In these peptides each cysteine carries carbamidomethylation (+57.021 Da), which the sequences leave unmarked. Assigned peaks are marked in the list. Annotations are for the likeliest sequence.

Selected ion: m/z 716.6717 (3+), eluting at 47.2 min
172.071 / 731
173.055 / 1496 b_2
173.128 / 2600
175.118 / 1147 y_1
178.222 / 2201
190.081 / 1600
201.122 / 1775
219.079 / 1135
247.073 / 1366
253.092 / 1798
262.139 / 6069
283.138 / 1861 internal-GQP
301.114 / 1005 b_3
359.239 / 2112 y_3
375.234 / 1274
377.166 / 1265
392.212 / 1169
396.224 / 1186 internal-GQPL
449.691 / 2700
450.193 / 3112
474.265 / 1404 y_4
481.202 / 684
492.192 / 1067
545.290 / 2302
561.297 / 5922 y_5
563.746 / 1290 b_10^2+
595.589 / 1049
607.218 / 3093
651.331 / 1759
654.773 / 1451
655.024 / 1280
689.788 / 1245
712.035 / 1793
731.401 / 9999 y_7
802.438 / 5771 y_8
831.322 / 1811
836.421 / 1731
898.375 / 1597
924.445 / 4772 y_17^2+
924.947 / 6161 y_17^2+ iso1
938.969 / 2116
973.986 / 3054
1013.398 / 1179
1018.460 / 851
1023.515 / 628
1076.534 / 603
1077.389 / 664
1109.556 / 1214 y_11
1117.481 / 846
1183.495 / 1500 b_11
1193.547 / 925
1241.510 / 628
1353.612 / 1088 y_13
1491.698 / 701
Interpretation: DGQPLFHDESGYAGLSDIAR (prob. 99%)
Chemical formula: C93H138N26O33; Share of listed intensity explained: 44%; Bonds covered: 12 of 19; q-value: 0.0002; Source protein: Glutamine synthetase (glnA, A0R079); Location: 284-303; Species: Mycolicibacterium smegmatis

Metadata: Source organism: Mycolicibacterium smegmatis. The sample: material: cells; genotype: wild type (untagged); time: stationary phase (24 h); medium: Middlebrook 7H9 with 0.2% glycerol and 0.05% Tween 80; extract: anti-FLAG immunoprecipitation eluate. The sample was digested using trypsin. MS2 spectra: HCD, acquired on Orbitrap Fusion Lumos.